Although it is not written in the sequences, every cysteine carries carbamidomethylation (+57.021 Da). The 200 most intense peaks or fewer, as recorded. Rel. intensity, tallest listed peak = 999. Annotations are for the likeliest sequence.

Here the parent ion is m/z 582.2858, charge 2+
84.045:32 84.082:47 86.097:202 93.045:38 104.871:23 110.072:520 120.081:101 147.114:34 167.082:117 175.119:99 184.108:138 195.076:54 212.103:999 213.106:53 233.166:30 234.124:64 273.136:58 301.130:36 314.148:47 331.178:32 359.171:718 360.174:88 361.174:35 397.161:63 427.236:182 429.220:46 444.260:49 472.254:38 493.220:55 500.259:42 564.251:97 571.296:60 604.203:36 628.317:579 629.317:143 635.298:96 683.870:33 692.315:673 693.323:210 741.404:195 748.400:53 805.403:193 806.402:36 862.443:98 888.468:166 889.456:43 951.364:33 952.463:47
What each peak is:
  175.12 y1 +R
  493.22 y4 +GM(ox)N
  564.25 y5 +A
  635.30 y6 +A
  692.32 y7 +G
  805.40 y8 +I
  952.46 y9 +F
  212.10 b2 +PN
  359.17 b3 +F
  472.25 b4 +I
  429.22 y4-CH4SO
  500.26 y5-CH4SO
  571.30 y6-CH4SO
  628.32 y7-CH4SO
  741.40 y8-CH4SO
  888.47 y9-CH4SO
  195.08 b2-NH3
  184.11 a2
  331.18 a3
  444.26 a4
  86.10 imm(L/I)
  120.08 imm(F)
  213.11 b2 13C
  360.17 b3 13C
  361.17 b3 13C2
  629.32 y7-CH4SO 13C
  693.32 y7 13C
  806.40 y8 13C
Candidates:
#1 PNFIGAAGM(ox)NR (confident, 99%)
Formula: C49H78N16O15S; Share of listed intensity explained: 77%; Backbone bonds with an ion: 7 of 10; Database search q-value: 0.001; Protein's organism: Helicobacter pylori; Order taken from the database: P1-N2, G8-N10

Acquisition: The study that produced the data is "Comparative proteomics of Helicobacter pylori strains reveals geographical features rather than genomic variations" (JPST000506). Sample conditions: organism: Helicobacter pylori. Digested with trypsin.